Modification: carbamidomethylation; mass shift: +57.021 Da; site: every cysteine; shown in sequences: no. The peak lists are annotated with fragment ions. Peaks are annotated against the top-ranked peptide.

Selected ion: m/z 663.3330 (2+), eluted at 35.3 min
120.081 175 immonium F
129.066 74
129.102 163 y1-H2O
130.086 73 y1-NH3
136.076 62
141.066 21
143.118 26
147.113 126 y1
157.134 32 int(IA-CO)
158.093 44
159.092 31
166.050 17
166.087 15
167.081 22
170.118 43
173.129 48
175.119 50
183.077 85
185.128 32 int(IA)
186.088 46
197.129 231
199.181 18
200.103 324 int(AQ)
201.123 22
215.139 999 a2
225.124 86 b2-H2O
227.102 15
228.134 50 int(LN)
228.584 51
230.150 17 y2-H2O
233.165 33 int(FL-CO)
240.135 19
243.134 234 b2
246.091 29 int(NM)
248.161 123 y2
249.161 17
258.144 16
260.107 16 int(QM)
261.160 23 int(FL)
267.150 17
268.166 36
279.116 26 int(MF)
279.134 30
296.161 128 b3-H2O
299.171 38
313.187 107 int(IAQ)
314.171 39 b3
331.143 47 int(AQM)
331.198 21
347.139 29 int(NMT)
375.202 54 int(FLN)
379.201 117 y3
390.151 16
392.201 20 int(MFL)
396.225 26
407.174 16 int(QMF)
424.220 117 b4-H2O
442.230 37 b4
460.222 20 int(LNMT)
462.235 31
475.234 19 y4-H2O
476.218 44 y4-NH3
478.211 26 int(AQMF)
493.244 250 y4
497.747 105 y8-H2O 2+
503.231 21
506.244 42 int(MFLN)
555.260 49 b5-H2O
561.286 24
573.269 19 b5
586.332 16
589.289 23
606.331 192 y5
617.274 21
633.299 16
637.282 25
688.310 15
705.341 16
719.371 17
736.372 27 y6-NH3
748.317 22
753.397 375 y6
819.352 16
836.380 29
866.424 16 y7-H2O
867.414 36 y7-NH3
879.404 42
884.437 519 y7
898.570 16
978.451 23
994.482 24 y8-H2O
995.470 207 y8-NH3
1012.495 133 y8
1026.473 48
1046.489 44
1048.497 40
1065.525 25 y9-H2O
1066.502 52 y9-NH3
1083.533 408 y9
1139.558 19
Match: EIAQMFLNMTK
ID confidence: very high
Modified residues: none
Elemental formula: C58H96N14O17S2
Precursor error: -0.4 ppm
Share of listed intensity explained: 78%
Protein's organism: Homo sapiens
Neutral mass: 1324.651 Da

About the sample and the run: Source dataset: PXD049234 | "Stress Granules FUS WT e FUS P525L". This sample is of Homo sapiens origin. Sample conditions: material: stress granule immunoprecipitate; genotype: FUS wild type; treatment: anti-GFP pull-down (GFP-G3BP1); stress: sodium arsenite 0.5 mM. Cleaved with trypsin. The instrument was Orbitrap Exploris 480, and the fragmentation method was HCD.